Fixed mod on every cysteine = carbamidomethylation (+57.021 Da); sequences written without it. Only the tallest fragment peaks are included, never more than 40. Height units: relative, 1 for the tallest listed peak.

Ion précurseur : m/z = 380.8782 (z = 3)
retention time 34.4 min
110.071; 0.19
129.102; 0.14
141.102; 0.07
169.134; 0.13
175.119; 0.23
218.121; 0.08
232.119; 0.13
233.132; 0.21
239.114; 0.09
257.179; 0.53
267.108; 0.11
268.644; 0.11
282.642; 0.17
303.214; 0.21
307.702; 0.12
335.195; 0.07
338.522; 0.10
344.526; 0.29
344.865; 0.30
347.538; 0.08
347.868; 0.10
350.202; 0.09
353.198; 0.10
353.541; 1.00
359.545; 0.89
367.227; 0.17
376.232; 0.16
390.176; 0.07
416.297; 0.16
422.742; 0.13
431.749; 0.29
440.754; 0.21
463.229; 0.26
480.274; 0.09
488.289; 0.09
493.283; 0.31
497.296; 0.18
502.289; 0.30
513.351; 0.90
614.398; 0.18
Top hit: M[+15.9949]LEHTPIKR, 99%
Monoisotopic mass: 1139.6121 Da
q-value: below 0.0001
Order not fixed by the main ion series: none
Annotated peaks: 110.071 (imm H); 175.119 (y1); 233.132 (a2); 239.114 (int HT); 257.179 (y4(2+)); 267.108 (int EH); 303.214 (y2); 307.702 (y5(2+)); 359.545 (precursor-64(3+)); 367.227 (y6-18(2+)); 376.232 (y6(2+)); 416.297 (y3); 431.749 (y7-18(2+)); 440.754 (y7(2+)); 463.229 (b4-64); 488.289 (y8-18(2+)); 497.296 (y8(2+)); 513.351 (y4); 614.398 (y5)

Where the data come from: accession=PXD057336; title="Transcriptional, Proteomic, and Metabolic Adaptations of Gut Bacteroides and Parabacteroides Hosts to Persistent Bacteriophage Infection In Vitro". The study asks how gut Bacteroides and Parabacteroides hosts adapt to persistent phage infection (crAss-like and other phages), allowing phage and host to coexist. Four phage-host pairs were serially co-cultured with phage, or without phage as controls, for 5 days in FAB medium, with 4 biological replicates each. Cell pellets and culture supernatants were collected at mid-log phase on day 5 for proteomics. The proteins had been digested by trypsin. MS/MS on Orbitrap Exploris 480, fragmentation by HCD.